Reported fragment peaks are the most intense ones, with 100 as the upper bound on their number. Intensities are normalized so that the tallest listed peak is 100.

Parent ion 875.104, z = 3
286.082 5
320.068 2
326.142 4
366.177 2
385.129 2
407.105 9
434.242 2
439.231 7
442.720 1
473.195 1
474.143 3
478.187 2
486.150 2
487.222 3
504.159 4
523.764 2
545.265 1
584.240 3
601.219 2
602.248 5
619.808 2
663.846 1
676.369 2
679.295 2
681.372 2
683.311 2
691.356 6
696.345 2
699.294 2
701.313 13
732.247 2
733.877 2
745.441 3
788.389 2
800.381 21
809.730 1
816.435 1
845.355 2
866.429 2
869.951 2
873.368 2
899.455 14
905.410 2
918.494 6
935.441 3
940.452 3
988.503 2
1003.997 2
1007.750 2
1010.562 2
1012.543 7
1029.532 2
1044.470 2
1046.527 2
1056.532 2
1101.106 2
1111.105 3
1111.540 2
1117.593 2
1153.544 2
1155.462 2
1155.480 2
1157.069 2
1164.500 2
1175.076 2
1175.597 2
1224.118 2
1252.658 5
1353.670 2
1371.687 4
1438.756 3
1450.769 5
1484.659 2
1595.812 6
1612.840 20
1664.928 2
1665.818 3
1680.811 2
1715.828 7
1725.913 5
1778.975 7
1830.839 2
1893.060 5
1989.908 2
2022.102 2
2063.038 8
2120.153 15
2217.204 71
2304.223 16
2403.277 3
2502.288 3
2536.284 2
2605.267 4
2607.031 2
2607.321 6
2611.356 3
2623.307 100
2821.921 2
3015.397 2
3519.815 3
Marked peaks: {"b2": 320.068, "b3": 407.105, "b4-18": 486.150, "b4": 504.159, "b5": 601.219, "y13^2": 676.369, "b6": 732.247, "y7": 745.441, "y9": 1010.562, "y12": 1252.658, "y14": 1438.756, "y16": 1664.928, "y17": 1778.975, "y20": 2120.153, "y21": 2217.204, "y22": 2304.223, "parent": 2623.307}
Candidate: C[+119.0041]PSPPMINLISVGGQHQGVFGLPR
Posterior probability: 0.85
Also possible: another sequence or form, probability 0.15
Modified residues: cysteinylation on C1; Calculated mass: 2622.2869 Da; Intensity explained: 46%; Cleavages seen: 12 of 23; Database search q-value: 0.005; Protein's organism: Homo sapiens; Residues whose order the peaks leave open: C1-P2, G13-Q15, H16-Q17, G18-R24

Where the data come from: This sample is of Homo sapiens origin. Protease used: trypsin. MS/MS acquired on timsTOF Pro. The peak lists were processed by MaxQuant, which moves fragments of known charge to their 1+ m/z.